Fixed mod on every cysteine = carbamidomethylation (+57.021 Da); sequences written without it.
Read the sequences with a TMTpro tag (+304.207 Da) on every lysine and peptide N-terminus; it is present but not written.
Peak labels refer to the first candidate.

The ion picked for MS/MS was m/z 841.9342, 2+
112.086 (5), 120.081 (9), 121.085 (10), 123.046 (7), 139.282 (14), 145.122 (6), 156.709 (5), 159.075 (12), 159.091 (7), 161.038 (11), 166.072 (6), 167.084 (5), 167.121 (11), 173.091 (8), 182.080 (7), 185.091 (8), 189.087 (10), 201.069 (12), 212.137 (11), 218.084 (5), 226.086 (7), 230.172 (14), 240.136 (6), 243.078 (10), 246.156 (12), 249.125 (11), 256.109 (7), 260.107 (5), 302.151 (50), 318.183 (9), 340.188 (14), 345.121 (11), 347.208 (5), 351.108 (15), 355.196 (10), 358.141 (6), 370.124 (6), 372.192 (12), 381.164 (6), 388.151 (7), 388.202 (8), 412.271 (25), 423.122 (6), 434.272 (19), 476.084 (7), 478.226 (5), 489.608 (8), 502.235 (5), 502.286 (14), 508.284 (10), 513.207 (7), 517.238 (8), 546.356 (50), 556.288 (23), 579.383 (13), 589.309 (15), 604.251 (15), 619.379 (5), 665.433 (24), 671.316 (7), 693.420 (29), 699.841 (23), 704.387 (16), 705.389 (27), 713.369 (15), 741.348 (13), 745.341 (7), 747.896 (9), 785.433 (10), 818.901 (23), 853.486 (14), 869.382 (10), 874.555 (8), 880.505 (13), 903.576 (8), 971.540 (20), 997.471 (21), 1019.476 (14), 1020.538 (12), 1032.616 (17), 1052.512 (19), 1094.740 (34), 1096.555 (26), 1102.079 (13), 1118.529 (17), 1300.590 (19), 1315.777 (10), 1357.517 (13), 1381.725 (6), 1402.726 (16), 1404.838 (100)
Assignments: 302.151 [y2 +PW]; 546.356 [b2 +IQ]; 693.420 [b3 +F]; 903.576 [b5 +PI]; 1032.616 [b6 +E]; 1381.725 [b9 +MSM]; 665.433 [a3]; 120.081 [imm F]; 159.091 [imm W]
Proposed peptides:
- IQFPIEMSMPW (confidence 95%)
PTMs: only the fixed ones | Formula: C73[13C]7H120N14[15N]2O19S2 | Mass error: +0.3 ppm | Share of listed intensity explained: 16% | Bond coverage: 5 of 10 | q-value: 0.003 | Neutral mass: 1681.854 Da | Peptide ends: one end was not made by the enzyme

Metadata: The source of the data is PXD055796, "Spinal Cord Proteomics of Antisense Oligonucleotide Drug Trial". Sample species: Homo sapiens. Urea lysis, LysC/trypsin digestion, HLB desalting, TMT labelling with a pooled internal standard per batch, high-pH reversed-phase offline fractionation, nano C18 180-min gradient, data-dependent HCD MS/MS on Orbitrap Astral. The sample: run type: fraction series; material: spinal cord tissue; extract: high-pH reversed-phase peptide fraction; fraction: 23. The protein sample was treated with trypsin for digestion. Which instrument and fragmentation? Orbitrap Astral and HCD.